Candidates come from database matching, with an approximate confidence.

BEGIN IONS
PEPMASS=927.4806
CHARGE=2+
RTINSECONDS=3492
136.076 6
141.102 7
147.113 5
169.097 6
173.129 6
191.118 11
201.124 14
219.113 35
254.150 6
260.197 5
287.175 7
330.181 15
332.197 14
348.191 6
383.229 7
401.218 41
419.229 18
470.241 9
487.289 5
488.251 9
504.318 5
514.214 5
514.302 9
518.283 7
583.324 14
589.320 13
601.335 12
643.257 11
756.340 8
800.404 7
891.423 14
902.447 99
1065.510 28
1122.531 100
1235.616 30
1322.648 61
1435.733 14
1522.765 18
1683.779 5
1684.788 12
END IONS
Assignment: FALSLSLGYPSEAEELK
Confidence in the match: near certain
Modifications: none; Mass error: +0.4 ppm; Intensity explained: 80%; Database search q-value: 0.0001; Source protein: MoxR protein (moxR, Q55419); Position in protein: 163-179; Taxon: Synechocystis sp.; Observed mass: 1852.947 Da
Fragment ions: Imm-Y at 136.076, y1 at 147.113, internal LS-CO at 173.129, a2 at 191.118, internal LS at 201.124, b2 at 219.113, y2 at 260.197, b3 at 332.197, b4-H2O at 401.218, b4 at 419.229, internal PSEAE at 514.214, b5-H2O at 514.302, y4 at 518.283, y5 at 589.320, b6-H2O at 601.335, internal PSEAEE at 643.257, y8 at 902.447, y9 at 1065.510, y10 at 1122.531, y11 at 1235.616, y12 at 1322.648, y13 at 1435.733, y14 at 1522.765

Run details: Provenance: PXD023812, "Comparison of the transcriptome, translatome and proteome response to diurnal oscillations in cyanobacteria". Sample from Synechocystis sp. PCC 6803 substr. GT-I. Bead-beating lysis in 8 M urea/TEAB, DTT/CAA reduction-alkylation, Lys-C then trypsin digestion, C18 Sep-Pak cleanup; nanoLC on 50 cm C18 column, 90 min gradient, Q Exactive HF data-dependent Top 8 acquisition. The sample: strain: PCC 6803 substrain GT-I; material: cells; medium: BG-11; setting: turbidostat photobioreactor, artificial day-night light regime, 7% CO2. The proteins had been digested by trypsin. The fragmentation method was HCD, and the measurements were made on Q Exactive HF.